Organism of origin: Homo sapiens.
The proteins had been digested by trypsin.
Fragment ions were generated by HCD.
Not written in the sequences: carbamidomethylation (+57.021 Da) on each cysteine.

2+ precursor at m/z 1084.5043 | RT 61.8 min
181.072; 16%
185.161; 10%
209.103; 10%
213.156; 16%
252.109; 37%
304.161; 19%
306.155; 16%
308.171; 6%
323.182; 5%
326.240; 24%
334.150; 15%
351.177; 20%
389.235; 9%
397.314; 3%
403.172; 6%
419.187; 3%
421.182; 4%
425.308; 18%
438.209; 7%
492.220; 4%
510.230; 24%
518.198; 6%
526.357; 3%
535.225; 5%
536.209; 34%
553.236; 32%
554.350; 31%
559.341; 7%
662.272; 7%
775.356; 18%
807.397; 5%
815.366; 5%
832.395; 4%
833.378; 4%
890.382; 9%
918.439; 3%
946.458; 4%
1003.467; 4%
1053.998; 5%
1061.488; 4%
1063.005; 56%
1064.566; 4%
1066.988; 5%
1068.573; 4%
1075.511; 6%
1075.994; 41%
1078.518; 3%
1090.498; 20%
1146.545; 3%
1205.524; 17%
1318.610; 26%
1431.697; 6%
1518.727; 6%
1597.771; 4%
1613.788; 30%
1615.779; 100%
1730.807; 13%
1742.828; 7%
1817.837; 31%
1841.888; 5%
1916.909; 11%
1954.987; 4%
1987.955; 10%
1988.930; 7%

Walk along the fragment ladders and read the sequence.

With m/z 1084.5043 and charge 2+, the precursor has a neutral mass of 2166.994 Da.

y ladder (C-terminus first), start = water + proton (19.018):
y2 304.161: +285.143 = a gap, perhaps E + R, or V + W
y3 419.187: +115.026 = D
y5 662.272: +243.085 = a gap, perhaps D + Q, or E + N, or G + W
y6 775.356: +113.084 = L/I
y7 890.382: +115.026 = D
y8 1003.467: +113.085 = L/I
y9 1090.498: +87.031 = S
y10 1205.524: +115.026 = D
y11 1318.610: +113.086 = L/I
y12 1431.697: +113.087 = L/I
y13 1518.727: +87.030 = S
y14 1615.779: +97.052 = P
y15 1730.807: +115.028 = D
y16 1817.837: +87.030 = S
y17 1916.909: +99.072 = V
y18 1987.955: +71.046 = A
Remaining mass between the last y ion and MH+: 180.05 = H with the terminal +43.01

b ladder (N-terminus first), start = proton (1.007):
b1 181.072: +180.065 = H with the terminal +43.01
b2 252.109: +71.037 = A
b3 351.177: +99.068 = V
b4 438.209: +87.032 = S
b5 553.236: +115.027 = D
b ion 1078.518: +525.282 = residues not identified by this step

Partial sequence: (carb)-HAVSDPSLLDSLDL[243.085 Da]D[285.143 Da]. L = Leu or Ile.

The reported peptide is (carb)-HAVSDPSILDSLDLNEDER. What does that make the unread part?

243.085 Da is NE, whose residues add up to 243.086.
285.143 Da is ER, whose residues add up to 285.144.
The peptide's calculated mass is 2167.003 Da.

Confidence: very high
Assignments:
b1	181.07
b2	252.11
y2	304.16
a3	323.18
b3	351.18
y3	419.19
b4	438.21
b5-H2O	535.23
b5	553.24
y5	662.27
y6	775.36
b8-H2O	832.40
y7	890.38
y8	1003.47
precursor-NH3(2+)	1075.99
b10	1078.52
y9	1090.50
y10	1205.52
y11	1318.61
y12	1431.70
y13	1518.73
y14-H2O	1597.77
y14	1615.78
y15	1730.81
y16	1817.84
y17	1916.91
y18	1987.96